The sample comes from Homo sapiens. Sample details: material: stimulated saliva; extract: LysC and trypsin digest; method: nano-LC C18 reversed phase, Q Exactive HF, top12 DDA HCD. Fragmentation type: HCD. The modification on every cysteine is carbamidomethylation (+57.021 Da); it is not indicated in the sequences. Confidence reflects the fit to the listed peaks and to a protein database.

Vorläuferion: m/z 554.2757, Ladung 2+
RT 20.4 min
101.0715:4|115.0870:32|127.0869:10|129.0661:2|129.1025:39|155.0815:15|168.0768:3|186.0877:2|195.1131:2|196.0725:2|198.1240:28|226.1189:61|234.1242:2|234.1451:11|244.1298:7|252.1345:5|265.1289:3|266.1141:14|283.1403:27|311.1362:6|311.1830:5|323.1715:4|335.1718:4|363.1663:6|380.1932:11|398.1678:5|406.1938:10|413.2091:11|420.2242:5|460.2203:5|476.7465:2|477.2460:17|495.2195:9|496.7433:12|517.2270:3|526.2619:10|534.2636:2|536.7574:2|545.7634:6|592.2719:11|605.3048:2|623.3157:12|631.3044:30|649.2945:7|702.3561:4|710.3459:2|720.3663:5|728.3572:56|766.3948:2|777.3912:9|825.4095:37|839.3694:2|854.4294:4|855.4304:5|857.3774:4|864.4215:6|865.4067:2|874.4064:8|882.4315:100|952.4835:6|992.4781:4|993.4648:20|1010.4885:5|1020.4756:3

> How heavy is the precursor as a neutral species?
Mass (neutral) 1106.537 Da, computed as (m/z − 1.00728) × 2.

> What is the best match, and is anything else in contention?
PQGPPPQGDKS
Assignment confidence: 99%
Next best: nothing close

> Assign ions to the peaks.
y9 = 882.4315, b2 = 226.1189, y7 = 728.3572, y8 = 825.4095, y6 = 631.3044, a2 = 198.1240, b3 = 283.1403, y10-NH3 = 993.4648, b5 = 477.2460, internal-GP = 155.0815, b3-NH3 = 266.1141, internal-PPQGDK = 623.3157, y10-H2O(2+) = 496.7433, y2 = 234.1451, internal-PPPQGD = 592.2719, b4 = 380.1932, y8(2+) = 413.2091, internal-GP-CO = 127.0869, internal-PQGDK = 526.2619, y4 = 406.1938, internal-PPQGD = 495.2195, b9 = 874.4064, internal-DK = 244.1298, y9-H2O = 864.4215, b4-NH3 = 363.1663, parent-NH3(2+) = 545.7634, internal-PQGD = 398.1678, internal-PPPQ = 420.2242, internal-GPP = 252.1345, b5-NH3 = 460.2203, y10 = 1010.4885, Q immonium = 101.0715, internal-PPQ = 323.1715, b7 = 702.3561, y10-H2O = 992.4781, b9-NH3 = 857.3774, y5-NH3 = 517.2270, b3-H2O = 265.1289, internal-QG = 186.0877, y9-NH3 = 865.4067, y7-H2O = 710.3459, internal-PP = 195.1131